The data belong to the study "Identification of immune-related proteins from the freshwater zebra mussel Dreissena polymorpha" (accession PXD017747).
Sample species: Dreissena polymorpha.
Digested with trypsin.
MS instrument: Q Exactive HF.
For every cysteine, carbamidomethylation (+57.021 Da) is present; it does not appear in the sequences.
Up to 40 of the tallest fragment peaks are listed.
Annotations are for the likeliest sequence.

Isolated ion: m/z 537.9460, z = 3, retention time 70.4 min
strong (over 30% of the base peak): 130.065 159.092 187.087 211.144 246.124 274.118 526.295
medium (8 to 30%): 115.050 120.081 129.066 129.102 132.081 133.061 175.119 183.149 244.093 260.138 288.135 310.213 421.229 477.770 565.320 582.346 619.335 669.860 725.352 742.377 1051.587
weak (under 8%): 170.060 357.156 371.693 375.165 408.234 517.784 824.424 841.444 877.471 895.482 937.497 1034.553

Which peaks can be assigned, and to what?
* 159.092 = immonium W
* 175.119 = y1
* 183.149 = PL-28 internal
* 211.144 = PL internal
* 246.124 = a2
* 260.138 = WT-28 internal
* 274.118 = b2
* 288.135 = WT internal
* 310.213 = PLV internal
* 357.156 = b3-18
* 371.693 = y6^2
* 375.165 = b3
* 408.234 = PPGR internal
* 421.229 = y7^2
* 477.770 = y8^2
* 517.784 = y9-17^2
* 526.295 = y9^2
* 565.320 = y5-17
* 582.346 = y5
* 619.335 = y10^2
* 669.860 = y11^2
* 725.352 = y6-17
* 742.377 = y6
* 824.424 = y7-17
* 841.444 = y7
* 937.497 = y8-17
* 1034.553 = y9-17
* 1051.587 = y9

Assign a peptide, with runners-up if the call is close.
{"SWTWPLVCPPGRR": "99%"}